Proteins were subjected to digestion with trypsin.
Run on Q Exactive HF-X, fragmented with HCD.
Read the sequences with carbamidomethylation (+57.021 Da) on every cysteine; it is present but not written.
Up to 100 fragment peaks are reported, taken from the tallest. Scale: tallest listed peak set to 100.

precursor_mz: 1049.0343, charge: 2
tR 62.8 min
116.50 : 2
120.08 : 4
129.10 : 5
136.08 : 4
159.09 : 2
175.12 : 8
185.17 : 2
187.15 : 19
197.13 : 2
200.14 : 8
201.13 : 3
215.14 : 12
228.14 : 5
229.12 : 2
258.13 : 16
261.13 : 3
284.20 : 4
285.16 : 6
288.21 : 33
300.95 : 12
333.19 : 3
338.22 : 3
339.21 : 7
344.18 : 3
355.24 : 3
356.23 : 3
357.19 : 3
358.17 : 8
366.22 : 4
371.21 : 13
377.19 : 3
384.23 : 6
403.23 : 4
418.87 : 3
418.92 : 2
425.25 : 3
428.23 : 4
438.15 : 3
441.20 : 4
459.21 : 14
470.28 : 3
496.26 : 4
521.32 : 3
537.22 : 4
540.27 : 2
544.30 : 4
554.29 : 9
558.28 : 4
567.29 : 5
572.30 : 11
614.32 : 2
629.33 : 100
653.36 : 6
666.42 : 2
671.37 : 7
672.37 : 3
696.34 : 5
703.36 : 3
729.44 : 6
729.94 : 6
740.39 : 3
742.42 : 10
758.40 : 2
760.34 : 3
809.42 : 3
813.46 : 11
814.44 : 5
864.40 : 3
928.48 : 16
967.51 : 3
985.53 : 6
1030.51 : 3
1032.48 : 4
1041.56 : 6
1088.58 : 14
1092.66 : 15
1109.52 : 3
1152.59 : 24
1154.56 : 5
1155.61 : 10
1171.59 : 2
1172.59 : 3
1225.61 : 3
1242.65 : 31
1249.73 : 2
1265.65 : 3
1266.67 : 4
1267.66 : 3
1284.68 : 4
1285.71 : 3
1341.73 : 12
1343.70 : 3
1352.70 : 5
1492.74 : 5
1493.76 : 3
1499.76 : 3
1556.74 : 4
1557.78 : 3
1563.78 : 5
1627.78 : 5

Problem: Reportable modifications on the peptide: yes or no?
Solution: Yes, it is modified: oxidation on M7 and oxidation on M11.

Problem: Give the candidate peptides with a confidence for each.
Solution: WAIVAGM(+15.99)SLPM(+15.99)VIEAYASR
Confidence: highly likely
Next best: none in contention

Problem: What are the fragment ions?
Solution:
ion	m/z
imm Y	136.08
imm W	159.09
y1+	175.12
b2+	258.13
y3+	333.19
b3+	371.21
b4+	470.28
y4+	496.26
y5+	567.29
y6+	696.34
y7+	809.42
y10-CH4SO+	1088.58
y10+	1152.59
b11-H2O+	1171.59
b11-H2O+ isotope	1172.59
y12+	1352.70
y13+	1499.76
y14+	1556.74

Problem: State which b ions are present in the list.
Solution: b2, b3 and b4.

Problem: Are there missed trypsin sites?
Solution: No missed sites.